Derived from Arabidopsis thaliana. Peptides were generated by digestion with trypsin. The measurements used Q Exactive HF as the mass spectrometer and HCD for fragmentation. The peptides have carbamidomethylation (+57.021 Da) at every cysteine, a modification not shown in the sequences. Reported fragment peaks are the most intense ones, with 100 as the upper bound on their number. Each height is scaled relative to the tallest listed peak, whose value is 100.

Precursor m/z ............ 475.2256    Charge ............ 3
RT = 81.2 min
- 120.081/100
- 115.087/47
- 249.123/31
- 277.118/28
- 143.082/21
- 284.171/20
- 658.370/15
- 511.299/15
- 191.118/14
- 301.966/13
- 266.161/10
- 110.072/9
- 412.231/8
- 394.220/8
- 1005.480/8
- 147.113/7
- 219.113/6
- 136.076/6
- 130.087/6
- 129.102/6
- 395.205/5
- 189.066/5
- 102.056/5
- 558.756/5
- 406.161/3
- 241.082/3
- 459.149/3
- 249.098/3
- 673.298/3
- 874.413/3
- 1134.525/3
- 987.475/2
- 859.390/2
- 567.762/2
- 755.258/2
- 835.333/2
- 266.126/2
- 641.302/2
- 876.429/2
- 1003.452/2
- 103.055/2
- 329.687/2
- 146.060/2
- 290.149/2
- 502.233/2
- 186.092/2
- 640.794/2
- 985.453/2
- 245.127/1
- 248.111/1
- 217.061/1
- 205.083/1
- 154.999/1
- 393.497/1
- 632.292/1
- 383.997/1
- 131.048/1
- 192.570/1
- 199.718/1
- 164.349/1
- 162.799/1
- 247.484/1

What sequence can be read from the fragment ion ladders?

Neutral mass 1422.655 Da (precursor m/z 475.2256, 3+).

With water plus a proton (19.018) as the starting point, the y ladder from the C-terminus reads:
y1 147.113: +128.095 = K
y2 284.171: +137.058 = H
y3 412.231: +128.060 = Q
y4 511.299: +99.068 = V
y5 658.370: +147.071 = F
y? 876.429: +218.059 = a gap that fits A + M(+15.99), or M + S (order open)
y? 1005.480: +129.051 = E
y? 1134.525: +129.045 = E
Remainder from the last y ion to MH+: 289.14 = an unresolved gap

Reading the b ions from the N-terminus, with a proton (1.007) as the start:
b2 143.082: +142.075 = maybe A + A
b3 290.149: +147.067 = F

These steps get as far as [142.075]FEE[218.059]FVQHK, leaving the gaps open.

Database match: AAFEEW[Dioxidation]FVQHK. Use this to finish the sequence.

AA weighs 142.074, for the gap of 142.075.
W[Dioxidation] weighs 218.069, for the gap of 218.059.
Total: 1422.657 Da calculated, 1422.655 Da from the precursor.

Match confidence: 90%
Annotation:
  147.113 y1
  284.171 y2
  412.231 y3
  511.299 y4
  658.370 y5
  329.687 y5++
  876.429 y6
  1005.480 y7
  1134.525 y8
  567.762 y8++
  641.302 y9++
  143.082 b2
  290.149 b3
  129.102 y1-H2O
  130.087 y1-NH3
  266.161 y2-H2O
  394.220 y3-H2O
  395.205 y3-NH3
  987.475 y7-H2O
  558.756 y8-H2O++
  632.292 y9-H2O++
  115.087 a2
  191.118 int. AF-CO
  219.113 int. AF
  249.123 int. FE-CO
  266.126 int. QH
  277.118 int. FE
  406.161 int. FEE
  102.056 E immonium
  110.072 H immonium
  120.081 F immonium